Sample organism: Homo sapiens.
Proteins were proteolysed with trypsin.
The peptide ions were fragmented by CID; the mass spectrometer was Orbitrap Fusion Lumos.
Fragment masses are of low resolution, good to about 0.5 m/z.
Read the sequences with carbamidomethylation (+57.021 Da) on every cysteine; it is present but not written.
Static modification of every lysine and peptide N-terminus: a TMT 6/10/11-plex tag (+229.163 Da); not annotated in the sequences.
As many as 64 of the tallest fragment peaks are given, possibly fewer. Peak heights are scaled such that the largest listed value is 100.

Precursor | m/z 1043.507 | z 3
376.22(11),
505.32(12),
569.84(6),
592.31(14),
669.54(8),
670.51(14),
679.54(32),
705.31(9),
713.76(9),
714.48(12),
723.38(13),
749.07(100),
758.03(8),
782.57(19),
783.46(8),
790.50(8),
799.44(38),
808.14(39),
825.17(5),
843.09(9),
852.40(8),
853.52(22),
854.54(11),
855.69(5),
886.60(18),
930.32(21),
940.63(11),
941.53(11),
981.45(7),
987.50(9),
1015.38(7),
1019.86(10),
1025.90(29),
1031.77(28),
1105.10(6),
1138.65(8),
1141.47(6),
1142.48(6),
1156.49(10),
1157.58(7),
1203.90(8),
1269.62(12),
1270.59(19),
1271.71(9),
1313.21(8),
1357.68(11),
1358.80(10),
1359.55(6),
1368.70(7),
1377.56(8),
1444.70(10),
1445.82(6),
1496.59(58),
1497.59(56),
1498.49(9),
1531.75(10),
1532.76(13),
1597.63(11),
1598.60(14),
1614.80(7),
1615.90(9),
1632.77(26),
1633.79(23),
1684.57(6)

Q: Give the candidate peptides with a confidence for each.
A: LAALALASSENSSSTPEECEEMSEK (0.99)

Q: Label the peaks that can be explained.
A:
- 376.22: y1
- 505.32: y2
- 592.31: y3
- 669.54: b5
- 670.51: b12-H2O(2+)
- 679.54: b12(2+)
- 705.31: y4-H2O
- 713.76: b13-H2O(2+)
- 723.38: y4
- 749.07: y10(2+)
- 782.57: b6
- 783.46: b6 iso1
- 799.44: y11(2+)
- 808.14: b15-H2O(2+)
- 843.09: y12(2+)
- 852.40: y5
- 853.52: b7
- 854.54: b7 iso1
- 886.60: y13(2+)
- 930.32: y14(2+) or b17(2+)
- 940.63: b8
- 981.45: y6
- 1141.47: y7
- 1156.49: b10
- 1157.58: b10 iso1
- 1203.90: b21(2+)
- 1270.59: y8 or b11
- 1357.68: b12
- 1358.80: b12 iso1
- 1377.56: b24(2+)
- 1444.70: b13
- 1445.82: b13 iso1
- 1496.59: y10
- 1497.59: y10 iso1
- 1531.75: b14
- 1597.63: y11
- 1614.80: b15-H2O
- 1632.77: b15
- 1633.79: b15 iso1
- 1684.57: y12